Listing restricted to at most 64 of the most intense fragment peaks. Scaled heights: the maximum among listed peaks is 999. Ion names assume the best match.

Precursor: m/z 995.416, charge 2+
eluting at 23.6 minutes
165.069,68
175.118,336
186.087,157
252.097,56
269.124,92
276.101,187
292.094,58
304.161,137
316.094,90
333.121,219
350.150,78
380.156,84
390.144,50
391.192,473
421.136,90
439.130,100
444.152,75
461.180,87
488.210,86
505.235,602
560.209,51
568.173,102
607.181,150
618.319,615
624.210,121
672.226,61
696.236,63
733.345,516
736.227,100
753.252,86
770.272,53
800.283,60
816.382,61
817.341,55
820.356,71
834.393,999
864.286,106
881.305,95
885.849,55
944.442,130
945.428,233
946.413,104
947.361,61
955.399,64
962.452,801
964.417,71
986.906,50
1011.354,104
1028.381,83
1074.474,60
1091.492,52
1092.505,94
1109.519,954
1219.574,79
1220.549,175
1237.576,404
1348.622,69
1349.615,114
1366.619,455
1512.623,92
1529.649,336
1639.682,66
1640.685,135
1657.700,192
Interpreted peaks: y1 (175.118), y2 (304.161), y3 (391.192), y4 (505.235), y5 (618.319), y6 (733.345), y7 (834.393), y8 (962.452), y9 (1109.519), y10 (1237.576), y11 (1366.619), y12 (1529.649), y13 (1657.700), b2 (186.087), b3 (333.121), b4 (461.180), b5 (624.210), b6 (753.252), b7 (881.305), b8 (1028.381), y4-NH3 (488.210), y7-H2O (816.382), y8-H2O (944.442), y8-NH3 (945.428), y10-H2O (1219.574), y10-NH3 (1220.549), y12-NH3 (1512.623), y13-H2O (1639.682), y13-NH3 (1640.685), y13-H2O 2+ (820.356), b3-CH4SO (269.124), b3-NH3 (316.094), b4-NH3 (444.152), b5-CH4SO (560.209), b5-NH3 (607.181), b6-NH3 (736.227), b7-NH3 (864.286), b8-NH3 (1011.354), parent-NH3 2+ (986.906), M[Oxidation]Q internal (276.101), QM[Dioxidation] internal (292.094), NM[Oxidation]Q internal (390.144), QM[Dioxidation]E internal (421.136), M[Oxidation]QM[Dioxidation] internal (439.130), M[Oxidation]QM[Dioxidation]E internal (568.173)
Ranked matches: {"ANM[Oxidation]QM[Dioxidation]EQFQTDLNSER": "high"}
PTMs: oxidation on M3 and dioxidation on M5 | Calculated mass: 1988.8204 Da | Share of listed intensity explained: 89% | Source protein: Myosin-10 (Myh10, A0A2B4SU04) | Organism: Stylophora pistillata | Neutral mass: 1988.817 Da

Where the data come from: The peptides result from digestion with trypsin. Fragmentation: HCD.